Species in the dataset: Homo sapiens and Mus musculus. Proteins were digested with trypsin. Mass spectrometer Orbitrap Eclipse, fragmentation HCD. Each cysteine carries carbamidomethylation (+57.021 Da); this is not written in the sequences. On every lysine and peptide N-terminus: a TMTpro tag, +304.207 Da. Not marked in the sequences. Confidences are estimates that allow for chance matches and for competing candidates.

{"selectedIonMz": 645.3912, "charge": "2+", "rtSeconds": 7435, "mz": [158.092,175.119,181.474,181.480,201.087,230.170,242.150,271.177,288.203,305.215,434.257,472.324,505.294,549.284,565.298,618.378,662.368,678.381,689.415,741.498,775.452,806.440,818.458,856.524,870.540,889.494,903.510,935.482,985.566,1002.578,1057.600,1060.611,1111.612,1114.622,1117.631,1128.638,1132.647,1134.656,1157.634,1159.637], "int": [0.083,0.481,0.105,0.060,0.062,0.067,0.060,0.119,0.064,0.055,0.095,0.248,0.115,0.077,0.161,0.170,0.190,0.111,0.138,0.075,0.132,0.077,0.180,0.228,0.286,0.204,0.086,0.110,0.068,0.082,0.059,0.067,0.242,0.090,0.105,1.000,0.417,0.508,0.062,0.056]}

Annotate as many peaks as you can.
y1	175.119
y2	288.203
y4	472.324
y8	856.524
b1	434.257
b2	505.294
b3	618.378
b4	689.415
b5	818.458
b6	889.494
b7	1002.578
y1-NH3	158.092
y2-NH3	271.177
intact tag	305.215

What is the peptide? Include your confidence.
EAIAEALLR [99%]

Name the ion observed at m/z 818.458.
Ion: b5. m/z: 818.458. Corresponds to the first 5 residues (EAIAE), charge 1+.

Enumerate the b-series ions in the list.
b1, b2, b3, b4, b5, b6 and b7.